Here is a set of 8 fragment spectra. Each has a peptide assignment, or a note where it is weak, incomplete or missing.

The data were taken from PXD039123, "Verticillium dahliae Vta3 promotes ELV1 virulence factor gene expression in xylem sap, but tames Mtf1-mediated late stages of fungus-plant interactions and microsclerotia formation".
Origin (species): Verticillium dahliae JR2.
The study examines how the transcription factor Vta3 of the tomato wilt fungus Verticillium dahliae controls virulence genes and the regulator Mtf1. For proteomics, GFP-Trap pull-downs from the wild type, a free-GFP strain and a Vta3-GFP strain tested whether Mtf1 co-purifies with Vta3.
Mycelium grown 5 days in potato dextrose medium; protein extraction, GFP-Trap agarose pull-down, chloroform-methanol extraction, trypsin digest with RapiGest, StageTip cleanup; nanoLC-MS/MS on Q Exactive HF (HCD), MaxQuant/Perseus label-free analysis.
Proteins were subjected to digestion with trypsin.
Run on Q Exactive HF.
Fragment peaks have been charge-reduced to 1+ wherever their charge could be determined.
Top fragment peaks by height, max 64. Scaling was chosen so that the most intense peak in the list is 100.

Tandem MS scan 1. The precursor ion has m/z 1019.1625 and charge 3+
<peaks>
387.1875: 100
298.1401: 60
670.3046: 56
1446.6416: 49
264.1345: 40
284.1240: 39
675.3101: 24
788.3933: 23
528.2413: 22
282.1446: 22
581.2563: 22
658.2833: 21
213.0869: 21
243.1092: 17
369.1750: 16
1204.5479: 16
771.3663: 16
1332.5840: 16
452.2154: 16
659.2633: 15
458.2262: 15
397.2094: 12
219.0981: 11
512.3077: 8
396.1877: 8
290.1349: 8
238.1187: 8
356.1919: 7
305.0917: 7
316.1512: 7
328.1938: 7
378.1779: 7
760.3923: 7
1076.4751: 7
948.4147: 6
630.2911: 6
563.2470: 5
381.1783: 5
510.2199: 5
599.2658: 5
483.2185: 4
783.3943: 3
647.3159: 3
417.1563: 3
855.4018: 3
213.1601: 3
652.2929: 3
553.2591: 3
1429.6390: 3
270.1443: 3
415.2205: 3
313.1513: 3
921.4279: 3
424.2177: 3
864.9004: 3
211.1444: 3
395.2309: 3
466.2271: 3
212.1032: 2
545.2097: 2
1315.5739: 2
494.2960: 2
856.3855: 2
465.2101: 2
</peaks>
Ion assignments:
  219.0981 y(2)
  290.1349 y(3)
  387.1875 y(4)
  458.2262 y(5)
  670.3046 y(7)
  783.3943 y(8)
  243.1092 b(3)
  356.1919 b(4)
  528.2413 b(6)
  675.3101 b(7)
  788.3933 b(8)
  948.4147 b(9)
  1076.4751 b(10)
  1204.5479 b(11)
  1446.6416 b(13)
  369.1750 y(4)-H2O
  652.2929 y(7)-H2O
  1315.5739 b(12)-NH3
  647.3159 a(7)
  211.1444 int. LP
  212.1032 int. NP
  213.0869 int. PD
  213.1601 int. IV
  284.1240 int. PDA
  298.1401 int. PAE
  313.1513 int. NPT
  316.1512 int. IDS
  381.1783 int. PDAP
  397.2094 int. LPDA
  415.2205 int. VIDS
  417.1563 int. C(+57.02)QQ
  452.2154 int. PDAPA
  512.3077 int. PTTIV
  545.2097 int. C(+57.02)QQQ
  581.2563 int. PDAPAE
ID: (+57.02)-AGGLGDFIC(+57.02)QQQNPTTIVIDSLPDAPAEA
Confidence: 60%
Next best: -
Measured neutral mass: 3054.466 Da

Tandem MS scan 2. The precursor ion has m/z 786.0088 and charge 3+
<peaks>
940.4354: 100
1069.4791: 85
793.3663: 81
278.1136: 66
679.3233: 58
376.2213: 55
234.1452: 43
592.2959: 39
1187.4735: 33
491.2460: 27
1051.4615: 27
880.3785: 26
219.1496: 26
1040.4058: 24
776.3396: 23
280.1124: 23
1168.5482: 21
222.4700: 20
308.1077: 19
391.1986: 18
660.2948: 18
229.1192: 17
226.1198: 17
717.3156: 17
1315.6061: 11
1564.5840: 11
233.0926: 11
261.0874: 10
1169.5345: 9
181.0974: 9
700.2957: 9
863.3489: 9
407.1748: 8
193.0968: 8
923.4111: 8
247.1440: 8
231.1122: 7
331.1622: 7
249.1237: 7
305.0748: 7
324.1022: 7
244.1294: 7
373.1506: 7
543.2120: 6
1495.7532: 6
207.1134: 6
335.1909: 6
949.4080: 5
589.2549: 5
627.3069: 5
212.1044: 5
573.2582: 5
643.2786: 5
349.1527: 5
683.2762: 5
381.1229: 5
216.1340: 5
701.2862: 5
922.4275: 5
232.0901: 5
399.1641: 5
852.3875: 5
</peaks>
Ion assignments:
  234.1452 y(2)
  376.2213 y(4)
  491.2460 y(5)
  592.2959 y(6)
  679.3233 y(7)
  793.3663 y(8)
  940.4354 y(9)
  1069.4791 y(10)
  1168.5482 y(11)
  1315.6061 y(12)
  244.1294 b(2)
  331.1622 b(3)
  589.2549 b(6)
  660.2948 b(7)
  717.3156 b(8)
  880.3785 b(9)
  1040.4058 b(10)
  1187.4735 b(11)
  776.3396 y(8)-NH3
  922.4275 y(9)-H2O
  923.4111 y(9)-NH3
  1051.4615 y(10)-H2O
  226.1198 b(2)-H2O
  700.2957 b(8)-NH3
  863.3489 b(9)-NH3
  216.1340 a(2)
  852.3875 a(9)
  219.1496 int. FV-CO
  229.1192 int. VE
  247.1440 int. FV
  280.1124 int. C(+57.02)F-CO
  308.1077 int. C(+57.02)F
  324.1022 int. YC(+57.02)
  349.1527 int. FNS
  381.1229 int. GYC(+57.02)
  407.1748 int. C(+57.02)FV
ID: DKSSGNAGYC(+57.02)FVEFNSTDAASK with an M+1 precursor
Confidence: 99%
Next best: -
Calculated mass: 2354.0121 Da
Measured neutral mass: 2355.005 Da (M+1 peak)

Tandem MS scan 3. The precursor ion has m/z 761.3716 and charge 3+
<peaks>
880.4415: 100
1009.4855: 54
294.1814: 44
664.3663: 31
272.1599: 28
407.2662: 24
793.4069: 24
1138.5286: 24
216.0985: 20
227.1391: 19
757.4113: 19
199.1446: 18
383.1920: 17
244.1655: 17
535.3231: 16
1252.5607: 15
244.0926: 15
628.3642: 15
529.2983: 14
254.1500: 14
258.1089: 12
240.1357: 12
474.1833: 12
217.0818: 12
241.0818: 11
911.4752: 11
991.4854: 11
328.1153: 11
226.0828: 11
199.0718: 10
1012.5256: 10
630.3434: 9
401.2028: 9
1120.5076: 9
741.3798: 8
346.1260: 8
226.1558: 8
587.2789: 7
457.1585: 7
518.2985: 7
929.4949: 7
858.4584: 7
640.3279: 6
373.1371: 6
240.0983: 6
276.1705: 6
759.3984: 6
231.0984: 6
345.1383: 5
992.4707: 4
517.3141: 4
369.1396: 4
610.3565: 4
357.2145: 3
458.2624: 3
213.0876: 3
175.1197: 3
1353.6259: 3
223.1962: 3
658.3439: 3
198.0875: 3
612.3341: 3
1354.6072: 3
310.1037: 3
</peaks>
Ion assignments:
  294.1814 y(2)
  407.2662 y(3)
  535.3231 y(4)
  664.3663 y(5)
  793.4069 y(6)
  880.4415 y(7)
  1009.4855 y(8)
  1138.5286 y(9)
  1252.5607 y(10)
  1353.6259 y(11)
  272.1599 b(2)
  401.2028 b(3)
  529.2983 b(4)
  628.3642 b(5)
  757.4113 b(6)
  858.4584 b(7)
  929.4949 b(8)
  276.1705 y(2)-H2O
  517.3141 y(4)-H2O
  518.2985 y(4)-NH3
  1120.5076 y(9)-H2O
  254.1500 b(2)-H2O
  383.1920 b(3)-H2O
  610.3565 b(5)-H2O
  911.4752 b(8)-H2O
  1012.5256 b(9)-H2O
  244.1655 a(2)
  198.0875 int. TN-H2O
  199.0718 int. ES-H2O
  213.0876 int. TE-H2O
  216.0985 int. TN
  217.0818 int. ES
  226.0828 int. NE-H2O
  231.0984 int. TE
  240.0983 int. EQ-H2O
  244.0926 int. NE
  258.1089 int. EQ
  328.1153 int. EES-H2O
  345.1383 int. TNE
  346.1260 int. EES
  357.2145 int. EKV
  373.1371 int. NEE
  458.2624 int. TEKV
  474.1833 int. TNEE
ID: (+57.02)-LTEKVETATNEESEEQLFK
Confidence: 70%
Next best: -
Measured neutral mass: 2281.093 Da

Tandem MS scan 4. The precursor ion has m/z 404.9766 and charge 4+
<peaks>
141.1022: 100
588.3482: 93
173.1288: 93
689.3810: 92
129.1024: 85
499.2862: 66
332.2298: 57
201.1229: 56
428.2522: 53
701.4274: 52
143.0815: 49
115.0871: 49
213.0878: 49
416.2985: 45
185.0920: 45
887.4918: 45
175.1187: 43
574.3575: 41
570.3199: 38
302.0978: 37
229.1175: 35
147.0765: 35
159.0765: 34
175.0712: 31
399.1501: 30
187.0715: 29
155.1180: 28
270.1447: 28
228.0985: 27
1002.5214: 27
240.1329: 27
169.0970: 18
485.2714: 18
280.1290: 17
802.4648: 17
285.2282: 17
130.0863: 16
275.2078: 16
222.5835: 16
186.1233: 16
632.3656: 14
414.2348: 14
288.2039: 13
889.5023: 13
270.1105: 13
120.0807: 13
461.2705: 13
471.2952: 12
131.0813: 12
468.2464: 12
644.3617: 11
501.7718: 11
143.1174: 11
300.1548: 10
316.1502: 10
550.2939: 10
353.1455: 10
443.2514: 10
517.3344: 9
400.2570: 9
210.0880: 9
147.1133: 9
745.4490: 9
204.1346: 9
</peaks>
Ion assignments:
  147.1133 y(1)
  332.2298 y(2)
  461.2705 y(3)
  574.3575 y(4)
  689.3810 y(5)
  802.4648 y(6)
  889.5023 y(7)
  428.2522 b(4)
  499.2862 b(5)
  570.3199 b(6)
  129.1024 y(1)-H2O
  130.0863 y(1)-NH3
  400.2570 a(4)
  471.2952 a(5)
  300.1548 int. LDA
  316.1502 int. SLD
ID: KLDAAAASSLDLEK(+57.02)K
Confidence: 55%
Next best: KLDAAAASSLDLE(+57.02)KK, 15%; KLDAAAASSLDLEKK(+57.02), 5%
These differ only in where the modification sits.
Measured neutral mass: 1615.877 Da

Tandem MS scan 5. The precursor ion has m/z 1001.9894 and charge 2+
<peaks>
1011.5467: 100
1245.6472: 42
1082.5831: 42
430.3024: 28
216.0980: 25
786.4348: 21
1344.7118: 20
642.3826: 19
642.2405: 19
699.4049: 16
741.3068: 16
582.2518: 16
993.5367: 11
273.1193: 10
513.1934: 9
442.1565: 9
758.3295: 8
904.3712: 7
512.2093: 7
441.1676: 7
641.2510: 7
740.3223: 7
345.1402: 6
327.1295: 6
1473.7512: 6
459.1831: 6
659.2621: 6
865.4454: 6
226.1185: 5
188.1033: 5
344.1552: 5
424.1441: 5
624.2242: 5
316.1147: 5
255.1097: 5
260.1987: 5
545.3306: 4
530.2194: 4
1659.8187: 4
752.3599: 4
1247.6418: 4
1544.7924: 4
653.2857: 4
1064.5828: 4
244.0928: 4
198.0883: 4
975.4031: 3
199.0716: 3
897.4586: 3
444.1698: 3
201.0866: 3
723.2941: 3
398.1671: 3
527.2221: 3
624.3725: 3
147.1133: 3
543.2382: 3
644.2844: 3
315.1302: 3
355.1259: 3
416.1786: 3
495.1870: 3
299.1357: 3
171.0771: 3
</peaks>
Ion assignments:
  147.1133 y(1)
  260.1987 y(2)
  430.3024 y(4)
  545.3306 y(5)
  642.3826 y(6)
  699.4049 y(7)
  786.4348 y(8)
  1011.5467 y(10)
  1082.5831 y(11)
  1245.6472 y(12)
  1344.7118 y(13)
  1473.7512 y(14)
  1544.7924 y(15)
  1659.8187 y(16)
  216.0980 b(2)
  273.1193 b(3)
  344.1552 b(4)
  459.1831 b(5)
  530.2194 b(6)
  659.2621 b(7)
  758.3295 b(8)
  897.4586 y(9)-NH3
  993.5367 y(10)-H2O
  1064.5828 y(11)-H2O
  198.0883 b(2)-H2O
  199.0716 b(2)-NH3
  255.1097 b(3)-H2O
  327.1295 b(4)-NH3
  441.1676 b(5)-H2O
  442.1565 b(5)-NH3
  512.2093 b(6)-H2O
  513.1934 b(6)-NH3
  641.2510 b(7)-H2O
  642.2405 b(7)-NH3
  740.3223 b(8)-H2O
  741.3068 b(8)-NH3
  904.3712 b(9)-NH3
  975.4031 b(10)-NH3
  188.1033 a(2)
  201.0866 int. AE
  226.1185 int. PQ
  244.0928 int. GAD
  315.1302 int. GADA
  316.1147 int. DAE
  345.1402 int. TGAD
  582.2518 int. PQSGPN(+0.98)
ID: NTGADAEVYAPQSGPN(+0.98)GLIK
Confidence: 99%
Next best: -
Calculated mass: 2001.9643 Da
Protein's organism: Verticillium dahliae
Measured neutral mass: 2001.964 Da

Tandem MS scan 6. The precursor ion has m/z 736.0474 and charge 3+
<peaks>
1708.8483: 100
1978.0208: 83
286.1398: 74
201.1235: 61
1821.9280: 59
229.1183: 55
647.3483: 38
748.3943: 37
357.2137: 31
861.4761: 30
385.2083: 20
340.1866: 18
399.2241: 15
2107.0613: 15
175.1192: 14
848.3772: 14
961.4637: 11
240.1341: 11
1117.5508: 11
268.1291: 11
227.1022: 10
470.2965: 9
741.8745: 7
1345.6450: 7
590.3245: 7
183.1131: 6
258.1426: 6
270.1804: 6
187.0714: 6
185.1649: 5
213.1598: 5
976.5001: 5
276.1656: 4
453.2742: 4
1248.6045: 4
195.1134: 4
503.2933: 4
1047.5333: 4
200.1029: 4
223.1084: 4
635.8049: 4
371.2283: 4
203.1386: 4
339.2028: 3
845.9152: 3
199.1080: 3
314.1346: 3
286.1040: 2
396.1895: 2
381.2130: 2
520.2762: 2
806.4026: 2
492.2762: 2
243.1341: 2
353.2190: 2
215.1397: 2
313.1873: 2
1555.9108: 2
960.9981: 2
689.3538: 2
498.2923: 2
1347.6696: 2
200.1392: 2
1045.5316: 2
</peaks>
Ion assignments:
  175.1192 y(1)
  276.1656 y(2)
  503.2933 y(4)
  590.3245 y(5)
  647.3483 y(6)
  748.3943 y(7)
  861.4761 y(8)
  976.5001 y(9)
  1047.5333 y(10)
  1248.6045 y(13)
  1347.6696 y(14)
  806.4026 y(16) 2+
  1708.8483 y(17)
  1821.9280 y(18)
  960.9981 y(19) 2+
  1978.0208 y(20)
  2107.0613 y(21)
  229.1183 b(2)
  286.1398 b(3)
  385.2083 b(4)
  498.2923 b(5)
  1345.6450 b(14)
  1117.5508 y(11)-NH3
  845.9152 y(17)-H2O 2+
  1045.5316 y(21)-NH3 2+
  268.1291 b(3)-H2O
  201.1235 a(2)
  258.1426 a(3)
  357.2137 a(4)
  470.2965 a(5)
  185.1649 int. VL-CO
  187.0714 int. EG
  213.1598 int. VL
  215.1397 int. LT
  270.1804 int. GVL
  399.2241 int. EGVL
ID: VEGVLPELVGGSADLTGSNLTR with a sodium ion in place of a proton (+21.982 Da); the site is not settled
Confidence: 90%
Next best: -
Protein's organism: Verticillium dahliae
Measured neutral mass: 2205.120 Da

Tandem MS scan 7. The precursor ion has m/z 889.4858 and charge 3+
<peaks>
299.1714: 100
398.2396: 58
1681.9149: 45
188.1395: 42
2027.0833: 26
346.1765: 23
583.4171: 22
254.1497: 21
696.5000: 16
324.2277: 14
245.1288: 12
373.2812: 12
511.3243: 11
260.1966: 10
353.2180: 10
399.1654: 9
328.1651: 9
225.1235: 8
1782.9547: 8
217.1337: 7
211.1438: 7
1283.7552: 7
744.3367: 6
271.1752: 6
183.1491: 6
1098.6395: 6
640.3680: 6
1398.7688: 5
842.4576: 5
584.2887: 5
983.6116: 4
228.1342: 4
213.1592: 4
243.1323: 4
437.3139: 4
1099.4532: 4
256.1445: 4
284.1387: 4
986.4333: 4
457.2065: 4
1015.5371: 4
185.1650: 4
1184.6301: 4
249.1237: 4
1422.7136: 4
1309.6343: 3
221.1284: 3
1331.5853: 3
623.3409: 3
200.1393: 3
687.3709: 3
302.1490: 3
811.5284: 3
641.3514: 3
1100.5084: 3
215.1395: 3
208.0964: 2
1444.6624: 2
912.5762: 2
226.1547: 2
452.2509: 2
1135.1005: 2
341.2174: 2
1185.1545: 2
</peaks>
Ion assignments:
  260.1966 y(2)
  373.2812 y(3)
  583.4171 y(5)
  696.5000 y(6)
  811.5284 y(7)
  912.5762 y(8)
  983.6116 y(9)
  1098.6395 y(10)
  1283.7552 y(12)
  1681.9149 y(15)
  1782.9547 y(16)
  2027.0833 y(18)
  1135.1005 y(20) 2+
  299.1714 b(2)
  398.2396 b(3)
  511.3243 b(4)
  640.3680 b(5)
  623.3409 b(5)-NH3
  1422.7136 b(12)-H2O
  271.1752 a(2)
  183.1491 int. LP-CO
  185.1650 int. VL-CO
  200.1393 int. QV-CO
  211.1438 int. LP
  213.1592 int. VL
  215.1395 int. LE-CO
  217.1337 int. PF-CO
  221.1284 int. FT-CO
  225.1235 int. LE-H2O
  228.1342 int. QV
  243.1323 int. LE
  245.1288 int. PF
  249.1237 int. FT
  256.1445 int. PW-CO
  284.1387 int. PW
  324.2277 int. LPI
  328.1651 int. PFT-H2O
  341.2174 int. QVL
  346.1765 int. PFT
  399.1654 int. PWD
  437.3139 int. LPIL
  744.3367 int. PFTPWD
ID: (+57.02)-LQVLEPFTPWDGKDATDLPILIK
Confidence: 70%
Next best: -
Measured neutral mass: 2665.436 Da

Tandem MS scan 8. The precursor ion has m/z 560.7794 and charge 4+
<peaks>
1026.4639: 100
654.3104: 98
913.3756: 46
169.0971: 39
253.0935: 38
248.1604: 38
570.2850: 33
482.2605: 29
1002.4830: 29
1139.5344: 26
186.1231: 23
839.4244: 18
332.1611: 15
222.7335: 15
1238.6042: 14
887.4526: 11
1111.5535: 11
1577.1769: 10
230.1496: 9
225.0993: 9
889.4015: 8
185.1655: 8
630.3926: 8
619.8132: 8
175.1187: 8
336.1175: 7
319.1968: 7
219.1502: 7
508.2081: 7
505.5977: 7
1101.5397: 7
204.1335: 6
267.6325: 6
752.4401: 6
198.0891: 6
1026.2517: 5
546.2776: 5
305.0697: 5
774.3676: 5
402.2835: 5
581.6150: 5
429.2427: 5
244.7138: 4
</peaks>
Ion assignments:
  248.1604 y(2)
  319.1968 y(3)
  482.2605 y(4)
  654.3104 y(6)
  839.4244 y(7)
  1002.4830 y(8)
  1101.5397 y(9)
  253.0935 b(2)
  913.3756 b(7)
  1026.4639 b(8)
  1139.5344 b(9)
  570.2850 b(9) 2+
  1238.6042 b(10)
  619.8132 b(10) 2+
  230.1496 y(2)-H2O
  225.0993 a(2)
  1111.5535 a(9)
  336.1175 int. GDY
ID: HDYRPEDLIVYK(+57.02)GDYATK
Confidence: 75%
Next best: -
Measured neutral mass: 2239.088 Da